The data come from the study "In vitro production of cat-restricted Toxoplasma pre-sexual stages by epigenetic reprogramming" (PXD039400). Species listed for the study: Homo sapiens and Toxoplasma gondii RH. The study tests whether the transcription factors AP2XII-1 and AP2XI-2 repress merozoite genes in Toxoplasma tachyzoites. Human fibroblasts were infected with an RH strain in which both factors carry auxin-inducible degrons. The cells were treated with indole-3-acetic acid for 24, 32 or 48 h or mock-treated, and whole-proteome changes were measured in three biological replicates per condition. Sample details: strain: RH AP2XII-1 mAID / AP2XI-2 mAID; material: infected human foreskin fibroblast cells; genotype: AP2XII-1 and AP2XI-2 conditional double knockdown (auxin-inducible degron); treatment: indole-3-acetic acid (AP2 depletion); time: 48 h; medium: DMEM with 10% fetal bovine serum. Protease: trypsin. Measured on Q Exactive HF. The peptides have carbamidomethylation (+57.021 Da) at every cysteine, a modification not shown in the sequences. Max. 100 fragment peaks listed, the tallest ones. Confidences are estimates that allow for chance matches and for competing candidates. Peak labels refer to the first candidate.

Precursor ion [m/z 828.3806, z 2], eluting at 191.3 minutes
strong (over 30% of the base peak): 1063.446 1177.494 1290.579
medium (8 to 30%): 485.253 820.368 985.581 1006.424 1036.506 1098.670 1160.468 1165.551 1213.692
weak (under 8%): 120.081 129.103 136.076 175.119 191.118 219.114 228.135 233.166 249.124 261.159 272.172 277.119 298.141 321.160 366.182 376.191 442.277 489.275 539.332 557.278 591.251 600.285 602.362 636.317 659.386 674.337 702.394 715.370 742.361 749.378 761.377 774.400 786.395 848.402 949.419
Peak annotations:
175.119: y1 +R
485.253: y3 +YF
600.285: y4 +D
820.368: y6 +GY
949.419: y7 +E
1006.424: y8 +G
1063.446: y9 +G
1177.494: y10 +N
1290.579: y11 +I
219.114: b2 +FA
366.182: b3 +F
1160.468: y10-NH3
191.118: a2
228.135: internal-IN
233.166: internal-FI-CO
261.159: internal-FI
120.081: immonium F
136.076: immonium Y
Best candidate: FAFINGGEGYDYFR
P(correct): 0.99
Precursor mass error: +3.0 ppm
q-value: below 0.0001
Order not fixed by the main ion series: F1-A2, G9-Y10, Y12-F13